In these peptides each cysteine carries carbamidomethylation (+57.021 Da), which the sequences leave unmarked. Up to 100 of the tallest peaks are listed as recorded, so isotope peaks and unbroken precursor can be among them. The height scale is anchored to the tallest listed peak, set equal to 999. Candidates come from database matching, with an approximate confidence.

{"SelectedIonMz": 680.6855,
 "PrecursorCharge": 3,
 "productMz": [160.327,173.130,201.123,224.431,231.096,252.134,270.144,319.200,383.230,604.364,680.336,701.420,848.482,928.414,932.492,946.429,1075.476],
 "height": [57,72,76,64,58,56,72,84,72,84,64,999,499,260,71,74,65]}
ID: LGFAGNDSPSFVFPTAIATK (90%)
PTMs: none | Chemical formula: C95H142N22O28 | Theoretical neutral mass: 2039.0364 Da | Mass error: -0.8 ppm | Bond coverage: 5 of 19 | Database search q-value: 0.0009
Labelled peaks:
* 252.134 = int(PTA-H2O)
* 270.144 = int(PTA)
* 319.200 = y3
* 383.230 = int(PTAI)
* 604.364 = y6
* 701.420 = y7
* 848.482 = y8
* 928.414 = b10-H2O
* 946.429 = b10
* 1075.476 = b11-H2O

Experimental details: The sample analysed here came from Verticillium dahliae JR2. Experimental condition: strain: JR2; material: mycelium; medium: potato dextrose medium; time: 72 h growth; extract: GFP-Trap affinity pull-down. Digestion: trypsin. Recorded on Q Exactive HF. Peaks come from MaxQuant's processed lists, in which most multiply charged fragments are given as 1+.